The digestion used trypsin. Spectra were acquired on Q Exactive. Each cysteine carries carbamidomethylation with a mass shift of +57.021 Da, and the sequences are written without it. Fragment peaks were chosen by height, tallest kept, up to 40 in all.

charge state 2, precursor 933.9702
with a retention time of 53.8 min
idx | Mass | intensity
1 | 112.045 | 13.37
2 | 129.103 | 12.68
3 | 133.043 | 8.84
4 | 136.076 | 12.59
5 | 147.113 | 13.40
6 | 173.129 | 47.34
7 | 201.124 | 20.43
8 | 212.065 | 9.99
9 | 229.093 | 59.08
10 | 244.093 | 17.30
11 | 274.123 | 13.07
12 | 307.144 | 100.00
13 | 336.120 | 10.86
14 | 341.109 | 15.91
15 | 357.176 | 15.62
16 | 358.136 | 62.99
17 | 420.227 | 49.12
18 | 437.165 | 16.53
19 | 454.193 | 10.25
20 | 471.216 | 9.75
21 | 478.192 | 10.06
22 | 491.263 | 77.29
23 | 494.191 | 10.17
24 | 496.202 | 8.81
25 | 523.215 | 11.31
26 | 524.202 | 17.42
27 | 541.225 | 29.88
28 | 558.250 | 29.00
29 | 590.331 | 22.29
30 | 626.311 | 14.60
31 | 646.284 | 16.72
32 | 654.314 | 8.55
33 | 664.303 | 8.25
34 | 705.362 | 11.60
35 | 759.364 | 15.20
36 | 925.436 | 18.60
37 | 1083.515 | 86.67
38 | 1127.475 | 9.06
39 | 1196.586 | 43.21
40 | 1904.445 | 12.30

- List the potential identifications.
  1) SLNNELIGTGYDVALCK [confident, 99%]

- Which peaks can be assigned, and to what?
  y(1) (147.113), y(2) (307.144), y(3) (420.227), y(4) (491.263), y(5) (590.331), y(6) (705.362), y(8) (925.436), y(10) (1083.515), y(11) (1196.586), b(2) (201.124), b(5) (558.250), y(1)-H2O (129.103), b(5)-NH3 (541.225), b(6)-NH3 (654.314), a(2) (173.129), int NN (229.093), int NE (244.093), int LC (274.123), int GYD (336.120), int NEL (357.176), int NNE (358.136), int TGYD (437.165), int LNNE (471.216), imm. C(cam) (133.043), imm. Y (136.076)

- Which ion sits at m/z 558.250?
  The peak at m/z 558.250 is the ion b(5), which here means the first 5 residues (SLNNE), charge 1+.